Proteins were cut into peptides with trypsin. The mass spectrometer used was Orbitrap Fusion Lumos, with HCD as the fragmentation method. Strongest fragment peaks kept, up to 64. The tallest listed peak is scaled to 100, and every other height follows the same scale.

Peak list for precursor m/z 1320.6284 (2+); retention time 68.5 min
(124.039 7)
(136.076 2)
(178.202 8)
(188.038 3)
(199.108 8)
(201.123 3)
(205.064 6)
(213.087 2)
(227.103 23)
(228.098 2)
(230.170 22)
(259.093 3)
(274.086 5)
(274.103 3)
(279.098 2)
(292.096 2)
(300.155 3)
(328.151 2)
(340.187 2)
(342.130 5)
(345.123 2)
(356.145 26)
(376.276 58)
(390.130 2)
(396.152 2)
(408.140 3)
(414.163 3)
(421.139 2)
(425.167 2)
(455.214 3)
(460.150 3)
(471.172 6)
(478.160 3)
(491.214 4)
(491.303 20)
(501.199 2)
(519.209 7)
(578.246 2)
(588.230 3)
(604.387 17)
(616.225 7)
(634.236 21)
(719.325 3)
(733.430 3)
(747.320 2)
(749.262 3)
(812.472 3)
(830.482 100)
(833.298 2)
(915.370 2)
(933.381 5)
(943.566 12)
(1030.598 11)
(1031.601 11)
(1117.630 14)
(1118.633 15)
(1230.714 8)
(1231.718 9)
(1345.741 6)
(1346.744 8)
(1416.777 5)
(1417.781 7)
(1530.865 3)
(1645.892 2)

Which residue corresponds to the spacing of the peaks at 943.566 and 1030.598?
The separation is 87.032, consistent with serine (S) at residue mass 87.032.

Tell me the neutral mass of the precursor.
2639.242 Da, where the mass equals 2 times (m/z − 1.00728).

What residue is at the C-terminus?
That is lysine (K).

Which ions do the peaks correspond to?
136.076 = immonium Y; 199.108 = int. PE-CO; 201.123 = int. LS; 205.064 = b2; 213.087 = int. DP; 227.103 = int. PE; 228.098 = b3-CH4SO; 230.170 = tag ion; 259.093 = int. EE; 274.086 = b3-H2O; 274.103 = int. SAD; 279.098 = int. YD; 292.096 = b3; 300.155 = int. DLA; 340.187 = int. LPE; 342.130 = int. DPE; 345.123 = b4-H2O; 356.145 = int. PEE; 376.276 = y1; 390.130 = int. EYD-H2O; 408.140 = int. EYD; 414.163 = b5-CH4SO; 421.139 = int. M(ox)SAD; 455.214 = int. PEID; 460.150 = b5-H2O; 471.172 = int. DPEE; 478.160 = b5; 491.303 = y2; 519.209 = int. PEEY; 604.387 = y3; 634.236 = int. PEEYD; 733.430 = y4; 747.320 = int. PEEYDL; 812.472 = y5-H2O; 830.482 = y5; 833.298 = b8; 943.566 = y6; 1030.598 = y7; 1031.601 = y7 13C; 1117.630 = y8; 1118.633 = y8 13C; 1230.714 = y9; 1231.718 = y9 13C; 1345.741 = y10; 1346.744 = y10 13C; 1416.777 = y11; 1417.781 = y11 13C

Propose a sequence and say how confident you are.
GM(ox)SADPEEYDLADLSSLPEIDK(tmt)
P(correct): 0.99

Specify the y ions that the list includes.
y1, y2, y3, y4, y5, y6, y7, y8, y9, y10 and y11.

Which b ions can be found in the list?
b2, b3, b5 and b8.